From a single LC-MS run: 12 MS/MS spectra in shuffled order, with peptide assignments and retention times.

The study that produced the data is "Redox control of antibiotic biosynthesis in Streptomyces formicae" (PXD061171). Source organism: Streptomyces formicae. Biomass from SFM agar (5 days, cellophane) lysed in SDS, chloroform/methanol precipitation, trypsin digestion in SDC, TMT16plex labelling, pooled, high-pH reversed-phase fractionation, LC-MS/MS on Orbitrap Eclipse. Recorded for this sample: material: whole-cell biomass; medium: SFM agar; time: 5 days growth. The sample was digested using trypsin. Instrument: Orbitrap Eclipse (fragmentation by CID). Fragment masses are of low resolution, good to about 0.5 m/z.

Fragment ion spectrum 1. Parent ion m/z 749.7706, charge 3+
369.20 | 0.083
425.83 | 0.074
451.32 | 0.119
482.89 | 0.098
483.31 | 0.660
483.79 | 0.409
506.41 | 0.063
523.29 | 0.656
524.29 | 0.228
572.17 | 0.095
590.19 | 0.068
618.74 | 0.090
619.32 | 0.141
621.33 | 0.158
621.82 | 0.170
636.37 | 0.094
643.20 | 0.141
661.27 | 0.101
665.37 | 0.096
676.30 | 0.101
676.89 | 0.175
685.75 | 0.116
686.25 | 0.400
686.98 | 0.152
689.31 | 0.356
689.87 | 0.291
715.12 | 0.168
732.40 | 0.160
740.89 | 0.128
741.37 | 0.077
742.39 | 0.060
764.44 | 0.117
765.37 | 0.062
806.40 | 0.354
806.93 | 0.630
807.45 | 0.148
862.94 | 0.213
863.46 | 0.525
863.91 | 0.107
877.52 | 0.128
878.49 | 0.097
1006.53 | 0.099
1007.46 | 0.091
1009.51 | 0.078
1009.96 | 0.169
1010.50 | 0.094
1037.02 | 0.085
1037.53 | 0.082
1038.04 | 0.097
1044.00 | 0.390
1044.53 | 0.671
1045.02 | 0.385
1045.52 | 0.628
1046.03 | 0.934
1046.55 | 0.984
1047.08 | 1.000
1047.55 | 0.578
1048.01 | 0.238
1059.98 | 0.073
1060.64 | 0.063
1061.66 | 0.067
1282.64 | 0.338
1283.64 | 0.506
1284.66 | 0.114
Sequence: (tmtpro)-K(tmtpro)LDFEEIQIPPGPR - 99%
Annotation:
- 369.20: b1^2
- 425.83: b2^2
- 483.31: b3^2
- 506.41: y5-17
- 523.29: y5
- 524.29: y5 iso1
- 619.32: y6-17
- 621.33: b5^2
- 636.37: y6
- 686.25: b6^2
- 764.44: y7
- 765.37: y7 iso1
- 806.93: b8^2
- 863.46: b9^2
- 877.52: y8
- 1006.53: y9
- 1037.02: b13^2
- 1282.64: y11
Elution time: 81.4 minutes

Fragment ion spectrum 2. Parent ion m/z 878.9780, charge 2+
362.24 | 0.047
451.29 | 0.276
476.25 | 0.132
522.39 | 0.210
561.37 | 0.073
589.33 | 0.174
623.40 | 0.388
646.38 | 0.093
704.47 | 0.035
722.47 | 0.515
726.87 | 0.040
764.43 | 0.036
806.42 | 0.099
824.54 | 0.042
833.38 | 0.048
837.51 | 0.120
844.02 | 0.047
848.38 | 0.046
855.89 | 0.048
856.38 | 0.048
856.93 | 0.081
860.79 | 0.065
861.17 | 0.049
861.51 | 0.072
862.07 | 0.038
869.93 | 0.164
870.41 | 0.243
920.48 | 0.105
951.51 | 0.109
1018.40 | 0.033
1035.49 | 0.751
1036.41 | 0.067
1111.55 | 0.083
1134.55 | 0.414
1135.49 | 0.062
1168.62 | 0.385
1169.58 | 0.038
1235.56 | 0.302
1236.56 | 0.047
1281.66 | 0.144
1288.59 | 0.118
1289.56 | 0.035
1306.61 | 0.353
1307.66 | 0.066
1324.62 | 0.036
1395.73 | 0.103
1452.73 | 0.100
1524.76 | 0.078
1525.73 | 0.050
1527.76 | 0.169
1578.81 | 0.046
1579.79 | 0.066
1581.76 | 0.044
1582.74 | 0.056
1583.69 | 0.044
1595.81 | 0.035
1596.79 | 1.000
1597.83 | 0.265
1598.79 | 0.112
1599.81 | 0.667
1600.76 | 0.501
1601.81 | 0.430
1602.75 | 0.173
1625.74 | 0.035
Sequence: (tmtpro)-GNLGC(cam)NDVTAK(tmtpro) - 99%
Annotation:
- 362.24: b1
- 451.29: y1
- 476.25: b2
- 522.39: y2
- 561.37: a3
- 589.33: b3
- 623.40: y3
- 646.38: b4
- 704.47: y4-18
- 722.47: y4
- 806.42: b5
- 837.51: y5
- 869.93: precursor-18^2
- 920.48: b6
- 951.51: y6
- 1018.40: b7-17
- 1035.49: b7
- 1036.41: b7 iso1
- 1111.55: y7
- 1134.55: b8
- 1135.49: b8 iso1
- 1168.62: y8
- 1169.58: y8 iso1
- 1235.56: b9
- 1236.56: b9 iso1
- 1281.66: y9
- 1288.59: b10-18
- 1306.61: b10
- 1307.66: b10 iso1
- 1395.73: y10
Elution time: 51.9 minutes

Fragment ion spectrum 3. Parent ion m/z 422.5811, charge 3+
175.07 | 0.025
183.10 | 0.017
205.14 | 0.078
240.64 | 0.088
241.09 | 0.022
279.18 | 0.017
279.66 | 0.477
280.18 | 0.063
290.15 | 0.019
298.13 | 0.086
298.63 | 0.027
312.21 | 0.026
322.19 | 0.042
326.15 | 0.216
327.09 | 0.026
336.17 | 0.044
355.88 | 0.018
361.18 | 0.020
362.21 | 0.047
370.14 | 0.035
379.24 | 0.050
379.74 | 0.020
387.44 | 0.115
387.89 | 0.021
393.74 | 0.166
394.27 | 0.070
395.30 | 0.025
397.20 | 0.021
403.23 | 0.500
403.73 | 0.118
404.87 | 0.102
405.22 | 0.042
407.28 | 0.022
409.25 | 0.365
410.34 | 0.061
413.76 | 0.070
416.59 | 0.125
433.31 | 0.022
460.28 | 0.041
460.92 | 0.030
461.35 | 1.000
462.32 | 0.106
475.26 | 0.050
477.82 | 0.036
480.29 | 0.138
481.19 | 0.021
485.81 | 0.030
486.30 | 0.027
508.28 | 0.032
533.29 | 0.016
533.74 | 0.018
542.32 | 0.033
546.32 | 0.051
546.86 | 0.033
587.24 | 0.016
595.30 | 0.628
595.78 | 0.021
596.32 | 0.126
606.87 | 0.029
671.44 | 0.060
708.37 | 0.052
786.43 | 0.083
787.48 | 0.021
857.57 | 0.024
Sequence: (tmtpro)-GVPIDAPHR - 99%
Annotation:
- 175.07: y1
- 205.14: y3^2
- 240.64: y4^2
- 279.66: b3^2
- 298.13: y5^2
- 312.21: y2
- 362.21: b1
- 393.74: b5^2
- 403.23: y7^2
- 409.25: y3
- 410.34: y3 iso1
- 416.59: precursor-18^3
- 433.31: a2
- 461.35: b2
- 462.32: b2 iso1
- 477.82: b7^2
- 480.29: y4
- 481.19: y4 iso1
- 546.32: b8^2
- 595.30: y5
- 671.44: b4
- 708.37: y6
- 786.43: b5
- 787.48: b5 iso1
- 857.57: b6
Elution time: 47.3 minutes

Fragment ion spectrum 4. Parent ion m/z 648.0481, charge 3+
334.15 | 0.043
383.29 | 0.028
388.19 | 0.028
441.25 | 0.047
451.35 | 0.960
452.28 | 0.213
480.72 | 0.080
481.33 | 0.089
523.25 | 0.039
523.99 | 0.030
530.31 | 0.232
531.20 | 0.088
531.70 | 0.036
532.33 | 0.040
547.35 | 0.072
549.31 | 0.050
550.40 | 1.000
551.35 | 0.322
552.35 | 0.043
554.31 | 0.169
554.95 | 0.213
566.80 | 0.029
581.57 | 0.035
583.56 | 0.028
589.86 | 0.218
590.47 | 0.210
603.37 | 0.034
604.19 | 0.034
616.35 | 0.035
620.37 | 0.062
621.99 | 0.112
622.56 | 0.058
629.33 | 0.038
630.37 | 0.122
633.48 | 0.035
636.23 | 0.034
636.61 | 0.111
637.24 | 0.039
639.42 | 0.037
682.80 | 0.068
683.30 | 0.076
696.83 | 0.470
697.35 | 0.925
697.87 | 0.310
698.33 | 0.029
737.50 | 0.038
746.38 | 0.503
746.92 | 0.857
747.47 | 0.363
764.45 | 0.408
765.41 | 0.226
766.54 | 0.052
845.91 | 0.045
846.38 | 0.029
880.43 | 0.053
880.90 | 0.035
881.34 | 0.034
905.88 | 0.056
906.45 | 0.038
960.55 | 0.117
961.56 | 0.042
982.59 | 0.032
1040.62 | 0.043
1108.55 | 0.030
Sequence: (tmtpro)-AM(ox)LQPVFADVVK(tmtpro) - 99%
Annotation:
- 451.35: y1
- 452.28: y1 iso1
- 480.72: b6^2
- 523.25: b2
- 550.40: y2
- 551.35: y2 iso1
- 554.31: b7^2
- 589.86: y8^2 or b8^2
- 697.35: b10^2
- 746.38: b11^2
- 764.45: y4 or b4
- 960.55: b6
- 961.56: b6 iso1
- 982.59: y6
Elution time: 85.4 minutes

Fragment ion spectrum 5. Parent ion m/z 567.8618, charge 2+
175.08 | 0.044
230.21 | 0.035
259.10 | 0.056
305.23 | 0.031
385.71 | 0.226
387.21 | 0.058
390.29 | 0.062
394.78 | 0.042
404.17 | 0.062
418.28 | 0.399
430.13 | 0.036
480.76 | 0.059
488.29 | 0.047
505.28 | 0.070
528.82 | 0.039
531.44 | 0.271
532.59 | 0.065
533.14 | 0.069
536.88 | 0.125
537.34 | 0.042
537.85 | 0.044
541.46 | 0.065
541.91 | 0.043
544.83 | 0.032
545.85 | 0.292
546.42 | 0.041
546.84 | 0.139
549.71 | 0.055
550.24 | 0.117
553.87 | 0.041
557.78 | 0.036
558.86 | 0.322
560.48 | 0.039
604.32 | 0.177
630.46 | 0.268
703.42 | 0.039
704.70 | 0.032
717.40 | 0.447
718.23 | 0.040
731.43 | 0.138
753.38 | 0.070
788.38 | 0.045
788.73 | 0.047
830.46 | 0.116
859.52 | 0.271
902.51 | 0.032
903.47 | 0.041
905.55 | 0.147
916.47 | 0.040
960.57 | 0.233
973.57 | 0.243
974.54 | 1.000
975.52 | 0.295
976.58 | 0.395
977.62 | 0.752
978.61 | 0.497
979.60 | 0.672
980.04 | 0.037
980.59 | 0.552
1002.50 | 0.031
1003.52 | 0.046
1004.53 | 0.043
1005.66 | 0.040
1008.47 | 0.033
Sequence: (tmtpro)-LIVTGATR - 99%
Annotation:
- 175.08: y1
- 259.10: y2-17
- 387.21: y4-17
- 390.29: a1
- 404.17: y4
- 418.28: b1
- 488.29: y5-17
- 505.28: y5
- 531.44: b2
- 532.59: b2 iso1
- 558.86: precursor-18^2
- 604.32: y6
- 630.46: b3
- 717.40: y7
- 718.23: y7 iso1
- 731.43: b4
- 788.38: b5
- 859.52: b6
- 960.57: b7
Elution time: 60.7 minutes

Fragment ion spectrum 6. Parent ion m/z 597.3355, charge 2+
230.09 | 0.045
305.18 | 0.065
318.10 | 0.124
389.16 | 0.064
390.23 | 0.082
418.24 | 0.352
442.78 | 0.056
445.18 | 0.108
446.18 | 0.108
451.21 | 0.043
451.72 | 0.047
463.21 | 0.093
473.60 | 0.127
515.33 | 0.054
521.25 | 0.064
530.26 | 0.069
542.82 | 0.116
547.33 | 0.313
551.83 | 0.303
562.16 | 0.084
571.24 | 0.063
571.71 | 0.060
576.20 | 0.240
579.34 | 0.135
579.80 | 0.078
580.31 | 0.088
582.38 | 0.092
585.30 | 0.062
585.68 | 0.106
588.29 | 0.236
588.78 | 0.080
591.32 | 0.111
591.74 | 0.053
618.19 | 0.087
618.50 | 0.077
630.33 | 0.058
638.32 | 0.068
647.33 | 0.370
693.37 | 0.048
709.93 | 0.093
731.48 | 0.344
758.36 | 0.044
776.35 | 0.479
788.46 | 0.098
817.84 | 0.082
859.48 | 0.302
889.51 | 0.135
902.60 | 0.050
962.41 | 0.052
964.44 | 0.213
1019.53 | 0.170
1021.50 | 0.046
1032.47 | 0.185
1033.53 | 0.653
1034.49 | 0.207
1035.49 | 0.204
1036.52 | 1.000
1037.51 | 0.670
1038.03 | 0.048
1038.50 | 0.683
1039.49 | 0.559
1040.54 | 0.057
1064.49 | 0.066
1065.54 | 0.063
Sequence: (tmtpro)-IEAIGAC(cam)R - 99%
Annotation:
- 318.10: y2-17
- 389.16: y3-17
- 390.23: a1
- 418.24: b1
- 445.18: y4-18
- 446.18: y4-17
- 463.21: y4
- 530.26: b2-17
- 547.33: b2
- 576.20: y5
- 588.29: precursor-18^2
- 618.50: b3
- 630.33: y6-17
- 647.33: y6
- 731.48: b4
- 758.36: y7-18
- 776.35: y7
- 788.46: b5
- 859.48: b6
- 1019.53: b7
Elution time: 56.0 minutes

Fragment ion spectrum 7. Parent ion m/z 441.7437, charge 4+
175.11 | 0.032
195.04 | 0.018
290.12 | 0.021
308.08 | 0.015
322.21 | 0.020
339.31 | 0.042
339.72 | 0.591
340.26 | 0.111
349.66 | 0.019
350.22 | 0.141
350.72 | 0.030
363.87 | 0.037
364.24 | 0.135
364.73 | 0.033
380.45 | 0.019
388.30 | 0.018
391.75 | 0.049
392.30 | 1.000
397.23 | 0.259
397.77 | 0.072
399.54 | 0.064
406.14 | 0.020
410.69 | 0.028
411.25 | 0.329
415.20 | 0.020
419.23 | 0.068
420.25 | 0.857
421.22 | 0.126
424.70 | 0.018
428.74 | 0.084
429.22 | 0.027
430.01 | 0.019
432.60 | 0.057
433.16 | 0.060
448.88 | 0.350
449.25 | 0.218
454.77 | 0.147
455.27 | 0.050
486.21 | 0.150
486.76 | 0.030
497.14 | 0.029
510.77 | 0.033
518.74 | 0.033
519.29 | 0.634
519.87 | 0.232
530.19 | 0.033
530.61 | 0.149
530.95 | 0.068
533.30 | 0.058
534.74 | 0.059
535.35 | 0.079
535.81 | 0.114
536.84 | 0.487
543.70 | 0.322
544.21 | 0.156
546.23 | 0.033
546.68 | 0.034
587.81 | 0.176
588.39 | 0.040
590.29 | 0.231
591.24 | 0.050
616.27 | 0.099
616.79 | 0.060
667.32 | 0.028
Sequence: (tmtpro)-DLGHEDDAK(tmtpro)R - 99%
Annotation:
- 175.11: y1
- 339.72: y3^2
- 364.24: b4^2
- 392.30: a1 or y7^3
- 397.23: y4^2
- 411.25: y8^3
- 420.25: b1
- 421.22: b1 iso1
- 428.74: b5^2
- 448.88: y9^3
- 454.77: y5^2
- 486.21: b6^2
- 519.29: y6^2
- 533.30: b2
- 543.70: b7^2
- 587.81: y7^2
- 590.29: b3
- 591.24: b3 iso1
- 616.27: y8^2
Elution time: 37.6 minutes

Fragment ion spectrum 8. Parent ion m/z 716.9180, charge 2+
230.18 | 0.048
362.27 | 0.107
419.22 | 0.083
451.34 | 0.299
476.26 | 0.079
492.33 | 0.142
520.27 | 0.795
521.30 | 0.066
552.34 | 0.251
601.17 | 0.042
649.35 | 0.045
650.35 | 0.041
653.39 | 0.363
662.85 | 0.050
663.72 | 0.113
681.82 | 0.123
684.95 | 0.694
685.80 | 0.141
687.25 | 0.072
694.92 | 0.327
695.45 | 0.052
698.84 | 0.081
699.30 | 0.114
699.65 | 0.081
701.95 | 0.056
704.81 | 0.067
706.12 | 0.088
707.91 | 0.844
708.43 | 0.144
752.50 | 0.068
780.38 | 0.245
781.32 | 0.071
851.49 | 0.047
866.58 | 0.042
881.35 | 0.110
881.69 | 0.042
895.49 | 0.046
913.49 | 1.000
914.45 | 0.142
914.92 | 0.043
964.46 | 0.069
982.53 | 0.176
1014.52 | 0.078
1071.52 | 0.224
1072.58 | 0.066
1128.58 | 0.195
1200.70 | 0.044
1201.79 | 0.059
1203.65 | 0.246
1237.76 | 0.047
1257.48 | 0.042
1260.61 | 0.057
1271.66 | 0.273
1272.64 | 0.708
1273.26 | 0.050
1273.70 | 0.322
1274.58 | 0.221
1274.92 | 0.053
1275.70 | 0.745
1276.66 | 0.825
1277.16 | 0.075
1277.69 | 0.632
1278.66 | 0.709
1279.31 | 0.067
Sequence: (tmtpro)-GGTPYTTK(tmtpro) - 99%
Annotation:
- 362.27: b1
- 419.22: b2
- 451.34: y1
- 492.33: a3
- 520.27: b3
- 521.30: b3 iso1
- 552.34: y2
- 653.39: y3
- 707.91: precursor-18^2
- 752.50: a5
- 780.38: b5
- 781.32: b5 iso1
- 881.35: b6
- 895.49: y5-18
- 913.49: y5
- 914.45: y5 iso1
- 964.46: b7-18
- 982.53: b7
- 1014.52: y6
- 1071.52: y7
- 1072.58: y7 iso1
Elution time: 47.6 minutes

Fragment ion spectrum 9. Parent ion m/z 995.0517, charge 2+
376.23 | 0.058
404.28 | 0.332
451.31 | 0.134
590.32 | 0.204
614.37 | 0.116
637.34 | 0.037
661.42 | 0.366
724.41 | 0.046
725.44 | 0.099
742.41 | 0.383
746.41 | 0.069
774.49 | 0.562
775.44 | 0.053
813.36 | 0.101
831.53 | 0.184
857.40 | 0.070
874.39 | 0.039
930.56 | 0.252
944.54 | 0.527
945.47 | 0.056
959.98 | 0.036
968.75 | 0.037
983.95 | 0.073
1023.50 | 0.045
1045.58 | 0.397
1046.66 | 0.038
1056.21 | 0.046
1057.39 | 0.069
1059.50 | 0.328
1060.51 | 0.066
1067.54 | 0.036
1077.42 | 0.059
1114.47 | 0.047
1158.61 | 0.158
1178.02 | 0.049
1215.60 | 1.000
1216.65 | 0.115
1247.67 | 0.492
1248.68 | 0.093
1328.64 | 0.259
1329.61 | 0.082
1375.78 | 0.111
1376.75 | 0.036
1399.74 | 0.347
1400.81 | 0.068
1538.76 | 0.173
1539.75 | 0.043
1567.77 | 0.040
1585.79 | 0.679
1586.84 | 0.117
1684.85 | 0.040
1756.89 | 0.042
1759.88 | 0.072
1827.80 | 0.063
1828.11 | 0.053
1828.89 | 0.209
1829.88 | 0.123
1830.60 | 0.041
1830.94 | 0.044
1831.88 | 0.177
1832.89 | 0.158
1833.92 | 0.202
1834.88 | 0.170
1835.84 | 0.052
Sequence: (tmtpro)-VWAIGVDSDQYK(tmtpro) - 99%
Annotation:
- 376.23: a1
- 404.28: b1
- 451.31: y1
- 590.32: b2
- 614.37: y2
- 661.42: b3
- 724.41: y3-18
- 725.44: y3-17
- 742.41: y3
- 746.41: a4
- 774.49: b4
- 775.44: b4 iso1
- 813.36: b5-18
- 831.53: b5
- 857.40: y4
- 930.56: b6
- 944.54: y5
- 945.47: y5 iso1
- 1045.58: b7
- 1046.66: b7 iso1
- 1059.50: y6
- 1060.51: y6 iso1
- 1114.47: b8-18
- 1158.61: y7
- 1215.60: y8
- 1216.65: y8 iso1
- 1247.67: b9
- 1248.68: b9 iso1
- 1328.64: y9
- 1329.61: y9 iso1
- 1375.78: b10
- 1376.75: b10 iso1
- 1399.74: y10
- 1400.81: y10 iso1
- 1538.76: b11
- 1539.75: b11 iso1
- 1567.77: y11-18
- 1585.79: y11
- 1586.84: y11 iso1
Elution time: 82.9 minutes

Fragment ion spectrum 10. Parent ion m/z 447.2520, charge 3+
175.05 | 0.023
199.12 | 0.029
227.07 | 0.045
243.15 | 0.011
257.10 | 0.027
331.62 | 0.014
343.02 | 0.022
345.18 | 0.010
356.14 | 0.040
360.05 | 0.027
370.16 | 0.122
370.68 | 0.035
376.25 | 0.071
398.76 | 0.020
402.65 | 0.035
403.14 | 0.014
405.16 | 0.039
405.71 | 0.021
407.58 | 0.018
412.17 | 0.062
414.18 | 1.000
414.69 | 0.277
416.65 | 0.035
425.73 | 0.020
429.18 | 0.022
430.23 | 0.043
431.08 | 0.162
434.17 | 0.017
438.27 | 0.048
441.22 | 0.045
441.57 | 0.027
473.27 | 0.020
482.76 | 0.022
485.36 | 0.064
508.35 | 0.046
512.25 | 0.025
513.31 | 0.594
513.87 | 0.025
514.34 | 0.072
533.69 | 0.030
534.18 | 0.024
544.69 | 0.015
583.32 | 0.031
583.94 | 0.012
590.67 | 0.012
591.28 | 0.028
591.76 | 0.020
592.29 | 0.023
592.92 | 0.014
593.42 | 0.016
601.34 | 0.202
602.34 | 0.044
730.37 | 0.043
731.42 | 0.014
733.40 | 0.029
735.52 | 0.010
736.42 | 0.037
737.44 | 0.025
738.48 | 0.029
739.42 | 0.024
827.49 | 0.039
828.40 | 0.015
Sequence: (tmtpro)-AHPEGAQAVR - 99%
Annotation:
- 175.05: y1
- 370.16: b4^2
- 376.25: b1
- 398.76: b5^2
- 414.18: y8^2
- 473.27: y4
- 482.76: y9^2
- 485.36: a2
- 513.31: b2
- 601.34: y6
- 602.34: y6 iso1
- 730.37: y7
- 731.42: y7 iso1
- 827.49: y8
- 828.40: y8 iso1
Elution time: 28.8 minutes

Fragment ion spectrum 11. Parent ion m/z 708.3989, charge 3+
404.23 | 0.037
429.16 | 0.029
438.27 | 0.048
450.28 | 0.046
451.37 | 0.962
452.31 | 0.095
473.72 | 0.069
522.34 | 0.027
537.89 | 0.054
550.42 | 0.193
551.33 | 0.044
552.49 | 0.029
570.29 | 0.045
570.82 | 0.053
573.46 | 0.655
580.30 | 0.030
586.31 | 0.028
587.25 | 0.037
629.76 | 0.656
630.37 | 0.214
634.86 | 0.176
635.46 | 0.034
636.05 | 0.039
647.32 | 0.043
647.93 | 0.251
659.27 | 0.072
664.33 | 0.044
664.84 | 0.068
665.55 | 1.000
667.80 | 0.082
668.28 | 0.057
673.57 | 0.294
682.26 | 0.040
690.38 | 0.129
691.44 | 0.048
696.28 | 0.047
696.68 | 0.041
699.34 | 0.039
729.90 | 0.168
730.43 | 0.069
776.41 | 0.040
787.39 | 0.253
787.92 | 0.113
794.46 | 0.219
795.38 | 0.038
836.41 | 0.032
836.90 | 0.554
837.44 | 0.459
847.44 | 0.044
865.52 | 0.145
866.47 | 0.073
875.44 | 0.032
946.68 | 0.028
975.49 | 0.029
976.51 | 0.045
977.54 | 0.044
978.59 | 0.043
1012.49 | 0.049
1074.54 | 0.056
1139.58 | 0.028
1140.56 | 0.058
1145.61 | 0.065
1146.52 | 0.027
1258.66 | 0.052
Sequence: (tmtpro)-AEIADAAQALAEDVK(tmtpro) - 99%
Annotation:
- 451.37: y1
- 452.31: y1 iso1
- 537.89: b8^2
- 550.42: y2
- 551.33: y2 iso1
- 573.46: b9^2
- 629.76: b10^2
- 665.55: b11^2 or y3
- 729.90: b12^2
- 787.39: b13^2
- 794.46: y4
- 795.38: y4 iso1
- 836.90: b14^2
- 865.52: y5
- 866.47: y5 iso1
- 875.44: b6
- 946.68: b7
- 1074.54: b8
- 1145.61: b9
- 1146.52: b9 iso1
- 1258.66: b10
Elution time: 91.5 minutes

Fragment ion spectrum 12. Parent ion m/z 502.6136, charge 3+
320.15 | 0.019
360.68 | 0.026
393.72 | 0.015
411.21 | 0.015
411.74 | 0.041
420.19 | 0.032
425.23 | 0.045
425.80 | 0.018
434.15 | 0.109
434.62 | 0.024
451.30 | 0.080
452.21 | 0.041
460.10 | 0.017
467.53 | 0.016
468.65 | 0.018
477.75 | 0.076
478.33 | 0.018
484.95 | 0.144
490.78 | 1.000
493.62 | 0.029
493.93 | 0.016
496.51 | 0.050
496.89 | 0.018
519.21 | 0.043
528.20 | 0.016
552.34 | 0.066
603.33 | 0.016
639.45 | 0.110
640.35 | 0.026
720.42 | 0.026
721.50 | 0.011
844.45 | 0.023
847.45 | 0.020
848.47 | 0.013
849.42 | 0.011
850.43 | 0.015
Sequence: (tmtpro)-M(ox)PNGFSTK(tmtpro) - 99%
Annotation:
- 360.68: b4^2
- 425.23: b5-18^2
- 434.15: b5^2
- 451.30: y1
- 477.75: b6^2
- 552.34: y2
- 639.45: y3
- 640.35: y3 iso1
- 720.42: b4
- 721.50: b4 iso1
Elution time: 51.8 minutes